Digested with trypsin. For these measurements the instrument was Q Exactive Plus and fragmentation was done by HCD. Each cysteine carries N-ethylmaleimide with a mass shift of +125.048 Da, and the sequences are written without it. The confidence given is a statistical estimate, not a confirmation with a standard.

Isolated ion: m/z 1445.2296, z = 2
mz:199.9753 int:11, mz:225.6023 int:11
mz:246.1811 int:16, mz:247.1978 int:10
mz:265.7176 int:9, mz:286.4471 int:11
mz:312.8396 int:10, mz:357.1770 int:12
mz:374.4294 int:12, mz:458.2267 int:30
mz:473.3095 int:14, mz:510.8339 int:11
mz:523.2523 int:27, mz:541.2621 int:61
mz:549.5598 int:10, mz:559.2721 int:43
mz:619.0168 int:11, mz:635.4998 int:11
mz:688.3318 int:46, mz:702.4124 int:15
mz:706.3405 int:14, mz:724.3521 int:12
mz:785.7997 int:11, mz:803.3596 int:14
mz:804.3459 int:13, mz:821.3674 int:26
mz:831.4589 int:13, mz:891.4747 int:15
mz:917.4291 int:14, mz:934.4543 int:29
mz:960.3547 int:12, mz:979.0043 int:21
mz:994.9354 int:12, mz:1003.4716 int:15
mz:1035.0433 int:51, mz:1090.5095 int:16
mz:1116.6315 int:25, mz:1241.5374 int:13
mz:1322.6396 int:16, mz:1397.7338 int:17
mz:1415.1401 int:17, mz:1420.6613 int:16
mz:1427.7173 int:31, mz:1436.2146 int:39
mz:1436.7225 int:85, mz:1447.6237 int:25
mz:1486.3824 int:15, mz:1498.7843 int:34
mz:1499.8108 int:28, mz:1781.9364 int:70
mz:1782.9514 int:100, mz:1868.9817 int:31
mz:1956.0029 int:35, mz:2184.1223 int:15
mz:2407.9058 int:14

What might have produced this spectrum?
  (ac)-SINTTFDLSSPSVTSGHALTEQTQVVK [99%]

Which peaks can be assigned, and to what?
246.1811 [y2]; 357.1770 [b3]; 458.2267 [b4]; 473.3095 [y4]; 541.2621 [b5-H2O]; 559.2721 [b5]; 688.3318 [b6-H2O]; 702.4124 [y6]; 706.3405 [b6]; 803.3596 [b7-H2O]; 804.3459 [b7-NH3]; 821.3674 [b7]; 831.4589 [y7]; 891.4747 [y17++]; 917.4291 [b8-NH3]; 934.4543 [b8]; 1003.4716 [b9-H2O]; 1035.0433 [y20++]; 1090.5095 [b10-H2O]; 1116.6315 [y10]; 1322.6396 [b25++]; 1397.7338 [y13]; 1436.2146 [parent-H2O++]; 1436.7225 [parent-NH3++]; 1498.7843 [y14]; 1781.9364 [y17]; 1782.9514 [y17 isotope]; 1868.9817 [y18]; 1956.0029 [y19]; 2184.1223 [y21]

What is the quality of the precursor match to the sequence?
The m/z calculates to 1445.2274, so the error is +1.5 ppm.

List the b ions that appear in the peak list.
b3, b4, b5, b6, b7, b8 and b25.

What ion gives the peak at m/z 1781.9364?
The peak at m/z 1781.9364 belongs to y17, i.e. the last 17 residues (PSVTSGHALTEQTQVVK), charge 1+.

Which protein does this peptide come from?
RAC serine/threonine-protein kinase (Akt, Q8INB9), residues 83 to 109 (shared; other genes: 1).